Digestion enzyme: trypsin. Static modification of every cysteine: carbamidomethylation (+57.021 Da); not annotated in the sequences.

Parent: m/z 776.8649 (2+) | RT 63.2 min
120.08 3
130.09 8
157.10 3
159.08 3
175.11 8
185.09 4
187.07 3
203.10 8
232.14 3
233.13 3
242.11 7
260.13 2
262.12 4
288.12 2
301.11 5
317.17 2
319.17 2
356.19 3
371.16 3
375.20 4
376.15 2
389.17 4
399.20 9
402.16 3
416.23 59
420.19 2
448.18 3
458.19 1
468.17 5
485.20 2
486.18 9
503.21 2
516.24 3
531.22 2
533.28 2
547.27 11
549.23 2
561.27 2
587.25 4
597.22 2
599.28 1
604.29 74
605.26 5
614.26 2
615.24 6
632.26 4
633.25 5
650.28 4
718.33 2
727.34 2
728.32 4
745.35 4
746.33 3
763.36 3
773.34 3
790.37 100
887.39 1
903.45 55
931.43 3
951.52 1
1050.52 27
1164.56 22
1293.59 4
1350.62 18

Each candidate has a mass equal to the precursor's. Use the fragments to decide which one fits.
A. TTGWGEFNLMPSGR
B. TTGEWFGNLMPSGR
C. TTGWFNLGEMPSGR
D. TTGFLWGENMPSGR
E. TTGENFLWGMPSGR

Answer: E, TTGENFLWGMPSGR.

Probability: 99%
Identified fragments: {"imm. F": 120.08, "TG internal": 159.08, "a2": 175.11, "b2-H2O": 185.09, "GE internal": 187.07, "b2": 203.10, "y2": 232.14, "b3-H2O": 242.11, "b3": 260.13, "NF internal": 262.12, "TGE internal": 288.12, "GEN internal": 301.11, "y3": 319.17, "b4-H2O": 371.16, "NFL internal": 375.20, "b4": 389.17, "y4-NH3": 399.20, "TGEN internal": 402.16, "y4": 416.23, "GENF internal": 448.18, "b5-H2O": 485.20, "b5-NH3": 486.18, "b5": 503.21, "y5": 547.27, "y6": 604.29, "b6-H2O": 632.26, "b6-NH3": 633.25, "b6": 650.28, "b7-H2O": 745.35, "b7-NH3": 746.33, "b7": 763.36, "y7-NH3": 773.34, "y7": 790.37, "y8": 903.45, "b8-H2O": 931.43, "y9": 1050.52, "y10": 1164.56, "y11": 1293.59, "y12": 1350.62}